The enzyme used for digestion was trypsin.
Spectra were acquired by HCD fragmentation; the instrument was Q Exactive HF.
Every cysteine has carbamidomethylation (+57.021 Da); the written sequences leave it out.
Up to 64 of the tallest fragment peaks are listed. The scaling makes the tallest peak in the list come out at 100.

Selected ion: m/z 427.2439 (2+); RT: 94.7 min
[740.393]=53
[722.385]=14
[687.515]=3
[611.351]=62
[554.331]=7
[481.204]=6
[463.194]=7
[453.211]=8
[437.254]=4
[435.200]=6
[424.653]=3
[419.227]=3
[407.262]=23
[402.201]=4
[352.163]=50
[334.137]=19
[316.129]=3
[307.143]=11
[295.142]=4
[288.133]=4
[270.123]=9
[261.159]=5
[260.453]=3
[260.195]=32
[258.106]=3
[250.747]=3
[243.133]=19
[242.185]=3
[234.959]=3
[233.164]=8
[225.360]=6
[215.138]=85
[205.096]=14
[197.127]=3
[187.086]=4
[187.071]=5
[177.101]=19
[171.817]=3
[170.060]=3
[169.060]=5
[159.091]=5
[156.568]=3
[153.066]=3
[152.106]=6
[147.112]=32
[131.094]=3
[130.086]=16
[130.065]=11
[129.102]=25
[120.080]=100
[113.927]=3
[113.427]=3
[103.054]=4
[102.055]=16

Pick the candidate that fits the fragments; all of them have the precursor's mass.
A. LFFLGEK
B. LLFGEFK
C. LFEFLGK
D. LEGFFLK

D
Compare the matched b and y ions: 3 for A, 2 for B, 3 for C and 7 for D.

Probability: 0.99
Peak identities: 120.080: imm(F); 215.138: a2; 611.351: y5; 740.393: y6; 352.163: internal-GFF; 260.195: y2; 147.112: y1; 129.102: y1-H2O; 407.262: y3; 334.137: internal-EGF; 243.133: b2; 177.101: internal-GF-CO; 102.055: imm(E); 130.086: y1-NH3; 722.385: y6-H2O; 205.096: internal-GF; 233.164: internal-FL-CO; 554.331: y4; 481.204: internal-EGFF; 187.071: internal-EG; 261.159: internal-FL; 169.060: internal-EG-H2O; 295.142: internal-FF; 316.129: internal-EGF-H2O; 242.185: y2-H2O